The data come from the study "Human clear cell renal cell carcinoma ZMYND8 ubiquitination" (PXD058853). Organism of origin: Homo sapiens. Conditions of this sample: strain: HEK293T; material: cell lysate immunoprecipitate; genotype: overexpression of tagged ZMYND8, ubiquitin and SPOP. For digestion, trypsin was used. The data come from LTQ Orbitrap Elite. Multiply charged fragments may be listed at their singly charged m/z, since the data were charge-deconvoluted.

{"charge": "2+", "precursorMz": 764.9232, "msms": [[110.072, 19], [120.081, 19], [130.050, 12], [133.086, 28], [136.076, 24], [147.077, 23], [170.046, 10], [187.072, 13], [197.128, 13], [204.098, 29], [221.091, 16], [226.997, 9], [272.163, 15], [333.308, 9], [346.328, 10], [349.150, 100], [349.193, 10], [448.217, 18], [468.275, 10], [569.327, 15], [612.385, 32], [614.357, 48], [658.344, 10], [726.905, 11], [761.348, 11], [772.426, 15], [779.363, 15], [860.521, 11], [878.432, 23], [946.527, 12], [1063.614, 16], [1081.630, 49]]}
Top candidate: GYQVPVLGTPSLLGQ
Match confidence: very strong
Monoisotopic mass: 1527.8297 Da; Share of listed intensity explained: 60%; Bonds covered: 7 of 14; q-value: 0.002; Source protein: E3 ubiquitin-protein ligase RBBP6 (RBBP6, Q7Z6E9); Species: Homo sapiens; Neutral mass: 1527.832 Da; Residues whose order the peaks leave open: G1-Y2, P5-L7, G8-T9, P10-L13
Interpreted peaks:
m/z 147.077: y_1+
m/z 204.098: y_2+
m/z 614.357: y_6+
m/z 772.426: y_8+
m/z 1081.630: y_11+
m/z 221.091: b_2+
m/z 349.150: b_3+
m/z 448.217: b_4+
m/z 130.050: y_1-NH3+
m/z 187.072: y_2-NH3+
m/z 1063.614: y_11-H2O+
m/z 197.128: internal-VP
m/z 272.163: internal-LGT
m/z 136.076: imm. Y